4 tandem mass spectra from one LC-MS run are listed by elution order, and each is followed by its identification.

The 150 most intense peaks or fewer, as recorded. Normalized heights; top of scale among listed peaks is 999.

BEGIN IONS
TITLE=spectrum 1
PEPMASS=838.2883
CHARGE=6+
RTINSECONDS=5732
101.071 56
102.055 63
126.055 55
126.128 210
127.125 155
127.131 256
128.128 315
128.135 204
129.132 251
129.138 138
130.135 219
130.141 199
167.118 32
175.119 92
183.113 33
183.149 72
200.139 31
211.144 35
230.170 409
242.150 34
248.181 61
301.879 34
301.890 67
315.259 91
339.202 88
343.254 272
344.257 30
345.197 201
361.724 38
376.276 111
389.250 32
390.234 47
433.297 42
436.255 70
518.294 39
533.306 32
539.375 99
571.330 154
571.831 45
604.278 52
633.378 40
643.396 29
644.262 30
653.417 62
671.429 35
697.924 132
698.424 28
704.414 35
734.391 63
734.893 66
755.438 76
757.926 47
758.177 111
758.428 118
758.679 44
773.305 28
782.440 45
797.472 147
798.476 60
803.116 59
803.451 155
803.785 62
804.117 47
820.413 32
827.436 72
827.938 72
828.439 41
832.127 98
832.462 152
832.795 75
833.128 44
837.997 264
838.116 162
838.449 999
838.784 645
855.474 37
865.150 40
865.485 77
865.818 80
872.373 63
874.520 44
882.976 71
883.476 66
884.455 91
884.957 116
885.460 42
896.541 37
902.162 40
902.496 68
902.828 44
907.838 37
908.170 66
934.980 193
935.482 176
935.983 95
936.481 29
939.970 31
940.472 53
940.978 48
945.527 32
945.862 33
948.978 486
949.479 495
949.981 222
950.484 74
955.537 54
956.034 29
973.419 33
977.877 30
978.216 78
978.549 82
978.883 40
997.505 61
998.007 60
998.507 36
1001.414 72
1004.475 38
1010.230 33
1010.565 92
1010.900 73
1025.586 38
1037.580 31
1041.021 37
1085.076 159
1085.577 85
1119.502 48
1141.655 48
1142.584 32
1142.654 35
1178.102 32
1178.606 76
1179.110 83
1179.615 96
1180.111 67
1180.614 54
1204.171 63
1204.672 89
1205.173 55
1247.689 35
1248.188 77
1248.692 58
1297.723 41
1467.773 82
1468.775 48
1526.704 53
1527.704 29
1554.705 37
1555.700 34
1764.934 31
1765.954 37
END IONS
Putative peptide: (+229.16)-LPVNSGVEVEREDNEPPPLQVSPTSK(+229.16)PTVPNDK(+229.16)HEEITR with an M+3 precursor [98%]
Fragment ions: 101.071 (imm. Q); 102.055 (imm. E); 126.128 (reporter ion); 127.125 (reporter ion); 127.131 (reporter ion); 128.128 (reporter ion); 128.135 (reporter ion); 129.132 (reporter ion); 129.138 (reporter ion); 130.135 (reporter ion); 130.141 (reporter ion); 175.119 (y1); 230.170 (cleaved tag); 315.259 (a1); 339.202 (PLQ internal); 343.254 (b1); 344.257 (b1 M+1); 389.250 (y3); 436.255 (PPLQ internal); 518.294 (y4); 533.306 (PPPLQ internal); 539.375 (b3); 571.330 (y7++); 571.831 (y7++ M+1); 643.396 (PTSK(+229.16) internal); 653.417 (b4); 734.391 (y10++); 734.893 (y10++ M+1); 797.472 (b6); 798.476 (b6 M+1); 803.116 (y17+++); 803.451 (y17+++ M+1); 803.785 (y17+++ M+2); 804.117 (y17+++ M+3); 827.436 (b13++); 827.938 (b13++ M+1); 828.439 (b13++ M+2); 832.127 (y18+++); 832.462 (y18+++ M+1); 832.795 (y18+++ M+2); 833.128 (y18+++ M+3); 865.150 (y19+++); 865.485 (y19+++ M+1); 865.818 (y19+++ M+2); 882.976 (y13++); 883.476 (y13++ M+1); 884.455 (b14++); 884.957 (b14++ M+1); 885.460 (b14++ M+2); 896.541 (b7); 907.838 (y20+++); 908.170 (y20+++ M+1); 939.970 (b15-H2O++); 940.472 (b15-NH3++); 940.978 (b15-NH3++ M+1); 945.527 (y21+++); 945.862 (y21+++ M+1); 948.978 (b15++); 949.479 (b15++ M+1); 949.981 (b15++ M+2); 950.484 (PNDK(+229.16)HE internal); 977.877 (y22+++); 978.216 (y22+++ M+1); 978.549 (y22+++ M+2); 978.883 (y22+++ M+3); 997.505 (b16++); 998.007 (b16++ M+1); 998.507 (b16++ M+2); 1010.230 (y23+++); 1010.565 (y23+++ M+1); 1010.900 (y23+++ M+2); 1025.586 (b8); 1141.655 (y7); 1142.584 (b19-NH3++); 1142.654 (y7 M+1); 1204.171 (y17++); 1204.672 (y17++ M+1); 1205.173 (y17++ M+2); 1247.689 (y18++); 1248.188 (y18++ M+1); 1248.692 (y18++ M+2); 1467.773 (y10); 1468.775 (y10 M+1); 1764.934 (y13)

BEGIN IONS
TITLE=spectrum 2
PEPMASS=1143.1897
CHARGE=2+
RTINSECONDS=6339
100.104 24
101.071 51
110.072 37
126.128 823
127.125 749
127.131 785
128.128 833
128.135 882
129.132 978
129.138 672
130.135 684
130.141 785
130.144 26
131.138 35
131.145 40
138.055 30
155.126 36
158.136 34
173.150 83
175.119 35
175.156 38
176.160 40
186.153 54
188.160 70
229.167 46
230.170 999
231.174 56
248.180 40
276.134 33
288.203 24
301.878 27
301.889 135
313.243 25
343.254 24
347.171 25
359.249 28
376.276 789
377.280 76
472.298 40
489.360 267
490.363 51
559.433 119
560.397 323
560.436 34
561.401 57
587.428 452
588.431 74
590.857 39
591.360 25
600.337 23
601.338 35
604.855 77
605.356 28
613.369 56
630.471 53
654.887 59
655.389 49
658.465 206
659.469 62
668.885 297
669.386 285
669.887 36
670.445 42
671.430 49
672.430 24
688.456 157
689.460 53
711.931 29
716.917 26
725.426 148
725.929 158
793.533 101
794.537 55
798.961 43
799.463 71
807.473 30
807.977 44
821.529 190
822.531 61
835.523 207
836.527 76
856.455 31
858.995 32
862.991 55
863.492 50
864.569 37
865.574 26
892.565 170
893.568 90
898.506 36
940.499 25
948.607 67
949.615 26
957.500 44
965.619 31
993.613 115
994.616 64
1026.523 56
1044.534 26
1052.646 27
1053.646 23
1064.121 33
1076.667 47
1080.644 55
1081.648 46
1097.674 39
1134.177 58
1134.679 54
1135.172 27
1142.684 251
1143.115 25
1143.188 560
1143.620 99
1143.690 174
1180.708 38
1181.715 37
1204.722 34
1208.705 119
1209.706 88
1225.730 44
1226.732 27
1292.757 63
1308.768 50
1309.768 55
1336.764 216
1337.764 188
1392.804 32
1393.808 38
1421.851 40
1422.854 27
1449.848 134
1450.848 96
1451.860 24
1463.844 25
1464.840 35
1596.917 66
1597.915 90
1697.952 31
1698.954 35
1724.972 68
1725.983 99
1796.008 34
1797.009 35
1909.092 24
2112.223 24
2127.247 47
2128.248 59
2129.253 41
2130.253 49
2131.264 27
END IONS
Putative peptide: (+229.16)-K(+229.16)AYATSQQIFQAIK(+229.16) with an M+1 precursor [99%]
Fragment ions: 101.071 (imm. Q); 126.128 (reporter ion); 127.125 (reporter ion); 127.131 (reporter ion); 128.128 (reporter ion); 128.135 (reporter ion); 129.132 (reporter ion); 129.138 (reporter ion); 130.135 (reporter ion); 130.141 (reporter ion); 130.144 (reporter ion); 131.138 (reporter ion); 131.145 (reporter ion); 230.170 (cleaved tag); 231.174 (cleaved tag M+1); 276.134 (FQ internal); 347.171 (FQA internal); 359.249 (y1-NH3); 376.276 (y1); 377.280 (y1 M+1); 489.360 (y2); 490.363 (y2 M+1); 559.433 (a1); 560.397 (y3); 560.436 (a1 M+1); 561.401 (y3 M+1); 587.428 (b1); 588.431 (b1 M+1); 604.855 (b7++); 605.356 (b7++ M+1); 630.471 (a2); 658.465 (b2); 659.469 (b2 M+1); 668.885 (b8++); 669.386 (b8++ M+1); 669.887 (b8++ M+2); 670.445 (y4-H2O); 671.430 (y4-NH3); 672.430 (y4-NH3 M+1); 688.456 (y4); 689.460 (y4 M+1); 716.917 (b9-NH3++); 725.426 (b9++); 725.929 (b9++ M+1); 793.533 (a3); 794.537 (a3 M+1); 798.961 (b10++); 799.463 (b10++ M+1); 821.529 (b3); 822.531 (b3 M+1); 835.523 (y5); 836.527 (y5 M+1); 862.991 (b11++); 863.492 (b11++ M+1); 864.569 (a4); 865.574 (a4 M+1); 892.565 (b4); 893.568 (b4 M+1); 898.506 (b12++); 948.607 (y6); 949.615 (y6 M+1); 965.619 (a5); 993.613 (b5); 994.616 (b5 M+1); 1052.646 (a6); 1053.646 (a6 M+1); 1076.667 (y7); 1080.644 (b6); 1081.648 (b6 M+1); 1134.177 (precursor-NH3++); 1134.679 (precursor-NH3++ M+1); 1135.172 (precursor-NH3++ M+2); 1142.684 (precursor++); 1143.188 (precursor++ M+1); 1143.690 (precursor++ M+2); 1180.708 (a7); 1181.715 (a7 M+1); 1204.722 (y8); 1208.705 (b7); 1209.706 (b7 M+1); 1308.768 (a8); 1309.768 (a8 M+1); 1336.764 (b8); 1337.764 (b8 M+1); 1392.804 (y10); 1393.808 (y10 M+1); 1421.851 (a9); 1422.854 (a9 M+1); 1449.848 (b9); 1450.848 (b9 M+1); 1451.860 (b9 M+2); 1463.844 (y11); 1464.840 (y11 M+1); 1596.917 (b10); 1597.915 (b10 M+1); 1697.952 (y13); 1698.954 (y13 M+1); 1724.972 (b11); 1725.983 (b11 M+1); 1796.008 (b12); 1797.009 (b12 M+1); 1909.092 (b13)

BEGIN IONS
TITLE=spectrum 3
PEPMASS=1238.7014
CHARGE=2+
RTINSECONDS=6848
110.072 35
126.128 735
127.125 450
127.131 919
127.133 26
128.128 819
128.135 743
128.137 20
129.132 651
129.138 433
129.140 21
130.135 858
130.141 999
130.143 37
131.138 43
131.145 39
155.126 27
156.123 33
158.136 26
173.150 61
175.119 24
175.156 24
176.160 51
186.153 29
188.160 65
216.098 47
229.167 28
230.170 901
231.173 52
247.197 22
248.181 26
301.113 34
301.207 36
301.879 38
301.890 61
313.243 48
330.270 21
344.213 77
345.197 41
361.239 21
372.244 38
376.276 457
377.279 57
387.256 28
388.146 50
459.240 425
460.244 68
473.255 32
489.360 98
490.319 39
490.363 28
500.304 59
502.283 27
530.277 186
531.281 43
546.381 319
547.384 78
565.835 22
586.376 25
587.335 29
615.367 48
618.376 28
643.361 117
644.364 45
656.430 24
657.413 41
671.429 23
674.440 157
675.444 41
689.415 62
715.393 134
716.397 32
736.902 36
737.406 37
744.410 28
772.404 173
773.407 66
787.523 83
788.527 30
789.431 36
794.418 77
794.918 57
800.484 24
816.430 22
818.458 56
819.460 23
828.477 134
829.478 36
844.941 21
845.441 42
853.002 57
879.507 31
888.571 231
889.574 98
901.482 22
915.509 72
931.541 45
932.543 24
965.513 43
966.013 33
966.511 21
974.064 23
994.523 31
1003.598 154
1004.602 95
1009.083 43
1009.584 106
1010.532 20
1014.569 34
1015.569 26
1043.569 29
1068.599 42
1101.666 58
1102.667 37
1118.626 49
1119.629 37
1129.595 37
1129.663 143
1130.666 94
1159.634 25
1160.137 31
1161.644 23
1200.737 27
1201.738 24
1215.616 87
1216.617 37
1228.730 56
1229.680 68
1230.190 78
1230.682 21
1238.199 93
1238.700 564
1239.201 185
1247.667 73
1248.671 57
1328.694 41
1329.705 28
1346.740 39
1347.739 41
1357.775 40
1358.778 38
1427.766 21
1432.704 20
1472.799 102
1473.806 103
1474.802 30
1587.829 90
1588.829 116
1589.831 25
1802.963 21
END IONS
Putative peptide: (+229.16)-NDALEK(+229.16)VEDDTLQGLK(+229.16) with an M+1 precursor [99%]
Fragment ions: 126.128 (reporter ion); 127.125 (reporter ion); 127.131 (reporter ion); 127.133 (reporter ion); 128.128 (reporter ion); 128.135 (reporter ion); 128.137 (reporter ion); 129.132 (reporter ion); 129.138 (reporter ion); 129.140 (reporter ion); 130.135 (reporter ion); 130.141 (reporter ion); 130.143 (reporter ion); 131.138 (reporter ion); 131.145 (reporter ion); 230.170 (cleaved tag); 231.173 (cleaved tag M+1); 344.213 (b1); 376.276 (y1); 377.279 (y1 M+1); 459.240 (b2); 460.244 (b2 M+1); 489.360 (y2); 490.363 (y2 M+1); 502.283 (a3); 530.277 (b3); 531.281 (b3 M+1); 546.381 (y3); 547.384 (y3 M+1); 586.376 (EK(+229.16)V internal); 615.367 (a4); 643.361 (b4); 644.364 (b4 M+1); 656.430 (y4-H2O); 657.413 (y4-NH3); 671.429 (ALEK(+229.16) internal); 674.440 (y4); 675.444 (y4 M+1); 736.902 (b9++); 737.406 (b9++ M+1); 744.410 (a5); 772.404 (b5); 773.407 (b5 M+1); 787.523 (y5); 788.527 (y5 M+1); 794.418 (b10++); 794.918 (b10++ M+1); 844.941 (b11++); 845.441 (b11++ M+1); 888.571 (y6); 889.574 (y6 M+1); 901.482 (b12++); 965.513 (b13++); 966.013 (b13++ M+1); 966.511 (b13++ M+2); 1003.598 (y7); 1004.602 (y7 M+1); 1009.083 (y14++); 1009.584 (y14++ M+1); 1101.666 (a6); 1102.667 (a6 M+1); 1118.626 (y8); 1119.629 (y8 M+1); 1129.663 (b6); 1130.666 (b6 M+1); 1200.737 (a7); 1201.738 (a7 M+1); 1228.730 (b7); 1229.680 (precursor-NH3++); 1230.190 (precursor-NH3++ M+1); 1230.682 (precursor-NH3++ M+2); 1238.199 (precursor++); 1238.700 (precursor++ M+1); 1239.201 (precursor++ M+2); 1247.667 (y9); 1248.671 (y9 M+1); 1346.740 (y10); 1347.739 (y10 M+1); 1357.775 (b8); 1358.778 (b8 M+1); 1472.799 (b9); 1473.806 (b9 M+1); 1474.802 (b9 M+2); 1587.829 (b10); 1588.829 (b10 M+1); 1589.831 (b10 M+2)

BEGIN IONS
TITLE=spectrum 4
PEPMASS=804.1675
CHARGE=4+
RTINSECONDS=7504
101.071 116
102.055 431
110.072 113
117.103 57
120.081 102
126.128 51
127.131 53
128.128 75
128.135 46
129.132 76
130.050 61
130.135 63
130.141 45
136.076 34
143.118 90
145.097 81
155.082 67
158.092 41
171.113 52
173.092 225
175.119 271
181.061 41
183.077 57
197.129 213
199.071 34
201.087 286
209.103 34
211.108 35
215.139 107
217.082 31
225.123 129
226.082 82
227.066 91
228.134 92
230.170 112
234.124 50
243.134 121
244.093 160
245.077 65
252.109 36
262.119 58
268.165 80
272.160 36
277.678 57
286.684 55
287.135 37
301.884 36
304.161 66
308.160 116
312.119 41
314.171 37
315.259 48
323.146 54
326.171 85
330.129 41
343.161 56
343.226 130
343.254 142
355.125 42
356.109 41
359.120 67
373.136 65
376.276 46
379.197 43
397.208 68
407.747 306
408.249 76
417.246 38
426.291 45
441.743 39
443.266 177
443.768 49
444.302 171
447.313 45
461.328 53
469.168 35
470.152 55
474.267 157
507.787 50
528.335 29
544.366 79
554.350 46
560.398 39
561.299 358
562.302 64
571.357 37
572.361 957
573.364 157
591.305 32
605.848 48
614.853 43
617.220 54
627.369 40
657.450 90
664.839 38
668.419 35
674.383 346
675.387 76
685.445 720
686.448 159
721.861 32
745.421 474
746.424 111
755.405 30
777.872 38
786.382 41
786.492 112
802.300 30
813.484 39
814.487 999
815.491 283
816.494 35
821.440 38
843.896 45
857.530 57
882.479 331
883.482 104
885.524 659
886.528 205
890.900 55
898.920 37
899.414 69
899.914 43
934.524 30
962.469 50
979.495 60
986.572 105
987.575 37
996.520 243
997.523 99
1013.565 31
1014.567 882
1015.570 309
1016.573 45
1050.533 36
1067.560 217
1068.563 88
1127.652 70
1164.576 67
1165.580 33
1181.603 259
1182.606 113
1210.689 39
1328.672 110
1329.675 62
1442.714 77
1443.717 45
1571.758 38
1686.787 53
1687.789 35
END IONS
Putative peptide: (+229.16)-LTQLEAELTAVQDENFNANHALSGLER with an M+1 precursor [98%]
Fragment ions: 101.071 (imm. Q); 102.055 (imm. E); 110.072 (imm. H); 120.081 (imm. F); 126.128 (reporter ion); 127.131 (reporter ion); 128.128 (reporter ion); 128.135 (reporter ion); 129.132 (reporter ion); 130.135 (reporter ion); 130.141 (reporter ion); 143.118 (AV-CO internal); 145.097 (TA-CO internal); 155.082 (TA-H2O internal); 158.092 (y1-NH3); 171.113 (AV internal); 173.092 (TA internal); 175.119 (y1); 183.077 (EA-H2O internal); 197.129 (LT-H2O internal); 201.087 (EA internal); 209.103 (HA internal); 215.139 (LT internal); 217.082 (DE-CO internal); 225.123 (LE-H2O internal); 227.066 (DE-H2O internal); 228.134 (VQ internal); 230.170 (cleaved tag); 234.124 (NF-CO internal); 243.134 (LE internal); 244.093 (QD internal); 245.077 (DE internal); 252.109 (NH internal); 262.119 (NF internal); 272.160 (TAV internal); 287.135 (y2-NH3); 304.161 (y2); 312.119 (EAE-H2O internal); 314.171 (LEA internal); 315.259 (a1); 323.146 (ANH internal); 330.129 (EAE internal); 343.161 (VQD internal); 343.254 (b1); 355.125 (QDE-H2O internal); 359.120 (DEN internal); 373.136 (QDE internal); 417.246 (y3); 426.291 (b2-H2O); 441.743 (y8++); 444.302 (b2); 474.267 (y4); 544.366 (a3); 554.350 (b3-H2O); 561.299 (y5); 562.302 (y5 M+1); 572.361 (b3); 573.364 (b3 M+1); 591.305 (y11++); 657.450 (a4); 664.839 (y12++); 668.419 (b4-NH3); 674.383 (y6); 675.387 (y6 M+1); 685.445 (b4); 686.448 (b4 M+1); 721.861 (y13++); 745.421 (y7); 746.424 (y7 M+1); 777.872 (y14-NH3++); 786.382 (y14++); 786.492 (a5); 814.487 (b5); 815.491 (b5 M+1); 816.494 (b5 M+2); 843.896 (y15++); 857.530 (a6); 882.479 (y8); 883.482 (y8 M+1); 885.524 (b6); 886.528 (b6 M+1); 898.920 (y16-H2O++); 899.414 (y16-NH3++); 899.914 (y16-NH3++ M+1); 979.495 (y9-NH3); 986.572 (a7); 987.575 (a7 M+1); 996.520 (y9); 997.523 (y9 M+1); 1014.567 (b7); 1015.570 (b7 M+1); 1016.573 (b7 M+2); 1050.533 (y10-NH3); 1067.560 (y10); 1068.563 (y10 M+1); 1127.652 (b8); 1181.603 (y11); 1182.606 (y11 M+1); 1210.689 (b9-H2O); 1328.672 (y12); 1329.675 (y12 M+1); 1442.714 (y13); 1443.717 (y13 M+1); 1571.758 (y14); 1686.787 (y15); 1687.789 (y15 M+1)

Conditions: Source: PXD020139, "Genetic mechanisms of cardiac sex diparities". Taxonomy: Mus musculus. Conditions of this sample: material: heart; mixed conditions: sexes and strains or genotypes in one TMT set; fraction: 3. Digested with trypsin. MS2 spectra: HCD, acquired on Q Exactive HF.